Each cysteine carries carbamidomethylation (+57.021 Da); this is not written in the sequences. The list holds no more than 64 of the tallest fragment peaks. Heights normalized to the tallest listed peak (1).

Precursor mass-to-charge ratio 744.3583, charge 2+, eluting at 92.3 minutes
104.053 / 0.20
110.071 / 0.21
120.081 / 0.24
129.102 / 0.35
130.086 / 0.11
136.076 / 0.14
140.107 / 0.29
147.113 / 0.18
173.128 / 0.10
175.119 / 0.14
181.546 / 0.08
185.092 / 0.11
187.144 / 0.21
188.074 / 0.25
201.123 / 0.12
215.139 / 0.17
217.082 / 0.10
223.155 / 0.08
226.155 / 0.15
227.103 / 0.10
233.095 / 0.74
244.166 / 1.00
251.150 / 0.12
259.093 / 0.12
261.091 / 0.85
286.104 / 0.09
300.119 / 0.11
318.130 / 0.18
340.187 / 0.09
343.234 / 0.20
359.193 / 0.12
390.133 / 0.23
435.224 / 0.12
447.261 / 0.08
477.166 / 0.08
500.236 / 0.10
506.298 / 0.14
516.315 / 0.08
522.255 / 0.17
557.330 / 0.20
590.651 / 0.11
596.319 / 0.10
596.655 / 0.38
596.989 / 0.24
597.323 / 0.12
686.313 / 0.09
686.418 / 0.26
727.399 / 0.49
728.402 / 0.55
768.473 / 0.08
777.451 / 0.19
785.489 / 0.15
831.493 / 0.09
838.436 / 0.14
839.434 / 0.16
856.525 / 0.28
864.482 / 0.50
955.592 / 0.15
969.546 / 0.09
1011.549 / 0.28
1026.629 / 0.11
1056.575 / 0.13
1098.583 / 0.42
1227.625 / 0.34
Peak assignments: 147.113 [y1+ +K] | 244.166 [y2+ +P] | 343.234 [y3+ +V] | 506.298 [y4+ +Y] | 777.451 [y6+ +SK[Propionyl]] | 864.482 [y7+ +S] | 1011.549 [y8+ +F] | 1098.583 [y9+ +S] | 1227.625 [y10+ +E] | 261.091 [b2+ +ME] | 390.133 [b3+ +E] | 477.166 [b4+ +S] | 129.102 [y1-H2O+] | 130.086 [y1-NH3+] | 226.155 [y2-H2O+] | 233.095 [a2+] | 217.082 [ES internal] | 259.093 [EE internal] | 359.193 [SSK[Propionyl] internal] | 435.224 [SK[Propionyl]Y internal] | 447.261 [K[Propionyl]YV internal] | 522.255 [SSK[Propionyl]Y internal] | 104.053 [Imm-M] | 120.081 [Imm-F] | 136.076 [Imm-Y]
Hits:
1) MEESFSSK[Propionyl]YVPK, probability 90%
Elemental formula: C67H102N14O22S | Precursor error: +0.4 ppm | Bond coverage: 9 of 11 | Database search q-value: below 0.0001 | Organism: Homo sapiens | Neutral mass: 1486.702 Da | Residues whose order the peaks leave open: M1-E2, S7-K8

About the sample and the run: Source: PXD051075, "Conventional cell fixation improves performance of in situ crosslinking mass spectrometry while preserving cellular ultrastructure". Species listed for the study: Escherichia coli and Homo sapiens. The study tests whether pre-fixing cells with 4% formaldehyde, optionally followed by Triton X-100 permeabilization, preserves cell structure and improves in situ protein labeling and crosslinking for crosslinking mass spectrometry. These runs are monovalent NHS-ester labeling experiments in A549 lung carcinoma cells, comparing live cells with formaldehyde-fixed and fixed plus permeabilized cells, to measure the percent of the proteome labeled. Experimental condition: strain: A549; material: cells; treatment: no fixation; dose: 1 mM labeling reagent; time: 30 min labeling; medium: Ham's F-12K with 10% FBS. Protease for the digest: trypsin. These are HCD spectra acquired on Orbitrap Eclipse.